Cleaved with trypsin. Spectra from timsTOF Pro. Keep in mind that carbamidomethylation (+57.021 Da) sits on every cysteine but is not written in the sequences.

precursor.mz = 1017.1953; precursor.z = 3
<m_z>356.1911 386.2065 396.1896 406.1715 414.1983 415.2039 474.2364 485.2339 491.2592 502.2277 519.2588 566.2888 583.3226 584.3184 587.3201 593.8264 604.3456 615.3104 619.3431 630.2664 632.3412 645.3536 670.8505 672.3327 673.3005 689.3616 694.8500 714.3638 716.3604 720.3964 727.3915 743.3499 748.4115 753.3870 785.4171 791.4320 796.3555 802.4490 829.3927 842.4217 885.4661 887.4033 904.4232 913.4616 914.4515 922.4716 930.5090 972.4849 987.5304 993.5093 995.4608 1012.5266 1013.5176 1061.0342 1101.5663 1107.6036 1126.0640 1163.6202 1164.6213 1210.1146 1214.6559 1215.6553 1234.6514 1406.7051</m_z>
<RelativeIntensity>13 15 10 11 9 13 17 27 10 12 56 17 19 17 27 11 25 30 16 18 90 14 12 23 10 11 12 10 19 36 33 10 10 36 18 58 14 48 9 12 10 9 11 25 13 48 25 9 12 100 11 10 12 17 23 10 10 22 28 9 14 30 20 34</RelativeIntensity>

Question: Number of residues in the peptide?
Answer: Residue count: 30.

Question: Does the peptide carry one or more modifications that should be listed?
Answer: Yes, it is modified: deamidation on N17.

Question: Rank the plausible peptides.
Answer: AGLNYIGLQGNIGCLVN(+0.98)GAGLAMATMDIIK, probability 95%

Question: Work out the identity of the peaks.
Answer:
b(4): 356.1911
a(5): 491.2592
b(5)-NH3: 502.2277
b(5): 519.2588
a(6): 604.3456
b(6)-NH3: 615.3104
y(5): 619.3431
b(6): 632.3412
b(7)-NH3: 672.3327
b(7): 689.3616
y(14)-H2O(2+): 694.8500
y(6): 720.3964
y(15)(2+): 753.3870
b(8)-NH3: 785.4171
y(7): 791.4320
b(8): 802.4490
y(8): 922.4716
b(9): 930.5090
b(10): 987.5304
y(9): 993.5093
b(11): 1101.5663
y(11): 1163.6202
y(11) 13C: 1164.6213
b(12): 1214.6559
y(12): 1234.6514
y(14): 1406.7051

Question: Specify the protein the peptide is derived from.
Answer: Succinate--CoA ligase [ADP-forming] subunit beta, mitochondrial (XAT740_LOCUS45410, A0A815ZBF2, Adineta ricciae), residues 291 to 320; number of other genes with the same peptide: 10.

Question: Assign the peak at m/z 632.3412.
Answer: The peak at m/z 632.3412 is the ion b(6), which here means the first 6 residues (AGLNYI), charge 1+.